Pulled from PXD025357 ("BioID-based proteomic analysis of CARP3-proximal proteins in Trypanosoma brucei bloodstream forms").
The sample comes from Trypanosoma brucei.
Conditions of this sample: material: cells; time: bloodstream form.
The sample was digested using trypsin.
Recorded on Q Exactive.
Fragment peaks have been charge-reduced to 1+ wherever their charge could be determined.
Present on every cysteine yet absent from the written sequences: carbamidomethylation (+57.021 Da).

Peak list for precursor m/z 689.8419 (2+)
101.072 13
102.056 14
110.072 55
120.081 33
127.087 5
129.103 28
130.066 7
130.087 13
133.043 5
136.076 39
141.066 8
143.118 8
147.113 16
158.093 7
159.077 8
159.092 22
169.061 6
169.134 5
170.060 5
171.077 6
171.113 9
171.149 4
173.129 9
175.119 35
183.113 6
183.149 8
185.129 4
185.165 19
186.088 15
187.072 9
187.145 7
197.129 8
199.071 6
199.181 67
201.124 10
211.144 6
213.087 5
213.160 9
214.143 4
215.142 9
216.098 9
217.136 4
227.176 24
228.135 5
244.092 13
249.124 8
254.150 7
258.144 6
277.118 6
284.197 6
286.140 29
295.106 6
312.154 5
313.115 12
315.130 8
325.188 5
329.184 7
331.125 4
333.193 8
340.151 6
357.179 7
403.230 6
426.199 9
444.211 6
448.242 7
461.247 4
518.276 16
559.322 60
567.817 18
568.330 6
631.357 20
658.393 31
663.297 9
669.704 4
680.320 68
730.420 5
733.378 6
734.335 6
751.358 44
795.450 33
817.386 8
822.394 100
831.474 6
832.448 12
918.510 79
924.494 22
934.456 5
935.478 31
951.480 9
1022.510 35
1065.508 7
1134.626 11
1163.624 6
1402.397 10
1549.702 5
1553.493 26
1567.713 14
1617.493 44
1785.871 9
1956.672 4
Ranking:
1. LGDASIAAPFTCR: 99%
Chemical formula: C59H95N17O19S
Calculated monoisotopic mass: 1377.6711 Da
Share of listed intensity explained: 31%
Bonds covered: 8 of 12
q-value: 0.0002
Organism: Trypanosoma brucei
Observed mass: 1377.669 Da
Stretches of unproven order: L1-G2, P9-C12
Assigned peaks:
120.08,imm F
133.04,imm C(cam)
143.12,a2
158.09,y1-17
171.11,b2
175.12,y1
244.09,GDA internal
258.14,a3
286.14,b3
329.18,a4
331.13,GDAS internal
357.18,b4
426.20,b5-18
444.21,b5
663.30,y5-17
680.32,y5
734.34,y6-17
751.36,y6
822.39,y7
935.48,y8
1022.51,y9